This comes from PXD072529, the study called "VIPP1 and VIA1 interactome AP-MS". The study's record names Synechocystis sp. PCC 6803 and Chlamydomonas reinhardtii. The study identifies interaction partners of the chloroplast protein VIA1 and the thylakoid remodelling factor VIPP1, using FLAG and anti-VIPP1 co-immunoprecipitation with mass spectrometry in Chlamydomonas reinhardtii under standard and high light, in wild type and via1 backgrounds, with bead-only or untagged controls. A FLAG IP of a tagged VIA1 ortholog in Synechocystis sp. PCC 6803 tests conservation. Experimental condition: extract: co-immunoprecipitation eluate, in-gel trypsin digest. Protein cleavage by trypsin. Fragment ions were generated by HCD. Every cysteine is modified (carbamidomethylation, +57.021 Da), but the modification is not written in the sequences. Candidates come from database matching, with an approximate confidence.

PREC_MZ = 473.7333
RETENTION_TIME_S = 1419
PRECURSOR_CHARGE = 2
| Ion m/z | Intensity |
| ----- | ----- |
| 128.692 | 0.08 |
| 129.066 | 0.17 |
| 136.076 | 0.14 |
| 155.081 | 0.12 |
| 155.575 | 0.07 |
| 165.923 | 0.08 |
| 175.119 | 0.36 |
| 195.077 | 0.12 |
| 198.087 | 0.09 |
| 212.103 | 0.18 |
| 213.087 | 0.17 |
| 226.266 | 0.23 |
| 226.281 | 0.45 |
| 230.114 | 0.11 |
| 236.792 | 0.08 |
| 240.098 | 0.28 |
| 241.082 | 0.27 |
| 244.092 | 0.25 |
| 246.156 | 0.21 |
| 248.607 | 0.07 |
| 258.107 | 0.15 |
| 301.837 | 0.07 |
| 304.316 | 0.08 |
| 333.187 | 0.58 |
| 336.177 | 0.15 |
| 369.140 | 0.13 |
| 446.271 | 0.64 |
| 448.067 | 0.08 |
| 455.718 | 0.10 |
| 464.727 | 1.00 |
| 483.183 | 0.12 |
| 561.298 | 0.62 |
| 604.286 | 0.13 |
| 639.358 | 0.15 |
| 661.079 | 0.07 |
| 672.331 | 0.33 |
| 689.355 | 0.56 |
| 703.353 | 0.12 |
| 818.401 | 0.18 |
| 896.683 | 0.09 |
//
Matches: {"QEQDLSAR": "99%"}
Mods: none
Molecular formula: C37H63N13O16
Precursor mass error: +0.5 ppm
Explained intensity: 67%
Bond coverage: 7 of 7
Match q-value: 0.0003
Source protein: Coatomer subunit beta (CHLRE_04g217921v5, A0A2K3DTG4)
Species: Chlamydomonas reinhardtii
Annotated peaks:
175.119: y1
230.114: a2
240.098: b2-H2O
241.082: b2-NH3
244.092: internal-QD
246.156: y2
258.107: b2
333.187: y3
336.177: y6-H2O²⁺
369.140: b3-NH3
446.271: y4
464.727: prec-H2O²⁺
483.183: b4-H2O
561.298: y5
672.331: y6-NH3
689.355: y6
818.401: y7